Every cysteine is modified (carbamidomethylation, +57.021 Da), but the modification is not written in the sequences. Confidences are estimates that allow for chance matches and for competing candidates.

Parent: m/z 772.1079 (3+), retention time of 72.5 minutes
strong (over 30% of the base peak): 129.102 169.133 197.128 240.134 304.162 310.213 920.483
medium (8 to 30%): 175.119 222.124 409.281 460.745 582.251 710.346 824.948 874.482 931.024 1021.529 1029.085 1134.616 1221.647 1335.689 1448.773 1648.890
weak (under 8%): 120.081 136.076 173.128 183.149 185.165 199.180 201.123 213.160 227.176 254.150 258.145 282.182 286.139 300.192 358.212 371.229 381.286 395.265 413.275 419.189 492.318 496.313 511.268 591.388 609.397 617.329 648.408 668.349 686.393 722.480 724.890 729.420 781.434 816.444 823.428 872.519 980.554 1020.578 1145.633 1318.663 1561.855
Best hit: EKPVLVSLINSLTPLKYDER (99%)
PTMs: none; Calculated monoisotopic mass: 2313.2944 Da; Intensity explained: 78%; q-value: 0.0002
Ion assignments:
y1 175.12
y2 304.16
y3 419.19
y4 582.25
y5 710.35
y6 823.43
y7 920.48
y7++ 460.75
y8 1021.53
y8++ 511.27
y9 1134.62
y10 1221.65
y11 1335.69
y11++ 668.35
y12 1448.77
y12++ 724.89
y13 1561.86
y13++ 781.43
y14 1648.89
y14++ 824.95
y15++ 874.48
y16++ 931.02
y17++ 980.55
y18++ 1029.09
y18+++ 686.39
b2 258.15
y11-NH3 1318.66
y18-NH3++ 1020.58
b2-H2O 240.13
b6-H2O 648.41
PV-CO internal 169.13
SL-CO internal 173.13
VL-CO internal 185.17
PV internal 197.13
LI-CO internal 199.18
SL internal 201.12
VL internal 213.16
LI internal 227.18
LVS-H2O internal 282.18
LVS internal 300.19
PVL internal 310.21
PVLV internal 409.28
LVSL internal 413.28
PVLVS internal 496.31
PVLVSL internal 609.40
PLKYD internal 617.33
immonium Y 136.08

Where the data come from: Enzymatic digestion was performed using trypsin. Fragment spectra were generated by HCD and measured on Orbitrap Exploris 480.